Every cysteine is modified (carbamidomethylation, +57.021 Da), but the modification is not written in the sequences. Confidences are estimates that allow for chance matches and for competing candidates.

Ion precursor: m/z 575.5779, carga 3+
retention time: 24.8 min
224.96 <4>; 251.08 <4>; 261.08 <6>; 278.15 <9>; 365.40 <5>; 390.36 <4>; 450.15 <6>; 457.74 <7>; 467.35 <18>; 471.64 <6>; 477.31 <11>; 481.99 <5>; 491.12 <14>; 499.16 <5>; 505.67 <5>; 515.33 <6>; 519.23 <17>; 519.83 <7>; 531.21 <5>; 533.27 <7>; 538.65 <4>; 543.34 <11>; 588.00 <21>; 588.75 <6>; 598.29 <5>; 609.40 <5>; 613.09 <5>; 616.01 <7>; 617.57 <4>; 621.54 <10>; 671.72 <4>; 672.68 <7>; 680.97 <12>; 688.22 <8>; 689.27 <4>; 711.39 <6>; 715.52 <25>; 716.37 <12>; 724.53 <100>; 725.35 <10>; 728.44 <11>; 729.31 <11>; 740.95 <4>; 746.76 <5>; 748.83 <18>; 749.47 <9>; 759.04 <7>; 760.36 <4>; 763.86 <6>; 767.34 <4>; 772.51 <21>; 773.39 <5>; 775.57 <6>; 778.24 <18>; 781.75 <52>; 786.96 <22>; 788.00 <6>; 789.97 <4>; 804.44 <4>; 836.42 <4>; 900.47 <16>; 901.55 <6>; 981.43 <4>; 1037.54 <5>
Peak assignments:
b2 278.15
y3 467.35
y8(2+) 519.23
b4-H2O 533.27
y9(2+) 588.00
y10(2+) 680.97
y11-H2O(2+) 715.52
y11(2+) 724.53
y5 728.44
y12-H2O(2+) 772.51
y12(2+) 781.75
y7 900.47
y7+i 901.55
y8 1037.54
Best candidate: YNSWHHGDFNYER
Match confidence: 0.99
PTMs: none
Chemical formula: C78H97N23O23
Monoisotopic mass: 1723.7128 Da
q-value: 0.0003
Source protein: Mast/stem cell growth factor receptor Kit (KIT, P10721)
Residues: 259-271
Precursor neutral mass: 1723.712 Da
Order taken from the database: G7-D8, F9-N10, Y11-R13

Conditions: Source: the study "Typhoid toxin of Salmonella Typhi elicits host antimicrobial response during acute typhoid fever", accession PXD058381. Sample origin: Homo sapiens. Experimental condition: material: blood plasma, immunodepleted of 14 abundant proteins. enzyme=trypsin. Spectra were acquired by CID fragmentation; the instrument was LTQ Orbitrap Elite. Expect fragment mass errors of up to 0.5 m/z.